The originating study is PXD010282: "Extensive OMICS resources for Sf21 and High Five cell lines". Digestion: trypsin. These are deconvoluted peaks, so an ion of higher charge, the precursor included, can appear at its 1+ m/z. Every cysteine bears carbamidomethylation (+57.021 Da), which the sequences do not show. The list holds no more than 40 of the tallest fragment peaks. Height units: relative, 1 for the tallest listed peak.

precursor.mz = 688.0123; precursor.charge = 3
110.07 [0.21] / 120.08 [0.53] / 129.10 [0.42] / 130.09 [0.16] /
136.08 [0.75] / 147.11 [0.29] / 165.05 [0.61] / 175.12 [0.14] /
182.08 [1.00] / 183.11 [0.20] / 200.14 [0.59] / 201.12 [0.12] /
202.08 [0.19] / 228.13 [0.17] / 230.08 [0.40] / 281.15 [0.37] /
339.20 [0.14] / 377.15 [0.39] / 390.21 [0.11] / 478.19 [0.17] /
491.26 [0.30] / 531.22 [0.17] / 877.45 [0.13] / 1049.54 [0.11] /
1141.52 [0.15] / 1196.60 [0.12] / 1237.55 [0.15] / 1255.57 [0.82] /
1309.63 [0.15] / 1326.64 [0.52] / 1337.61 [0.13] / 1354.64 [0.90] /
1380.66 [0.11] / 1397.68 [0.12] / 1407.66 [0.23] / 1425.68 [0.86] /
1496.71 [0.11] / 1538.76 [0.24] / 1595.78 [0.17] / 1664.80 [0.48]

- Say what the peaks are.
  110.07 is Imm-H, 120.08 is Imm-F, 136.08 is Imm-Y, 182.08 is y1+, 200.14 is int AK, 202.08 is a2+, 230.08 is b2+, 281.15 is y2+, 377.15 is b3+, 478.19 is b4+, 531.22 is b5-H2O+, 1141.52 is b10+, 1255.57 is b11+, 1326.64 is a12+, 1337.61 is b12-NH3+, 1354.64 is b12+, 1397.68 is a13+, 1407.66 is b13-H2O+, 1425.68 is b13+, 1538.76 is b14+, 1595.78 is b15+, 1664.80 is b16-H2O+

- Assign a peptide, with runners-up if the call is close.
  1. NDFTAKPTHENVALGSVVY: confident, 99%

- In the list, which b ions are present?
  b2, b3, b4, b10, b11, b12, b13, b14 and b15.

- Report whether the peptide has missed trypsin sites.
  Missed sites: 0.

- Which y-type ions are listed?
  y1 and y2.

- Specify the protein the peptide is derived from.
  Platelet endothelial aggregation receptor 1 (LOC118268307, A0A9R0EBP2, Spodoptera frugiperda), residues 738 to 756 (other genes whose proteins hold it: 1).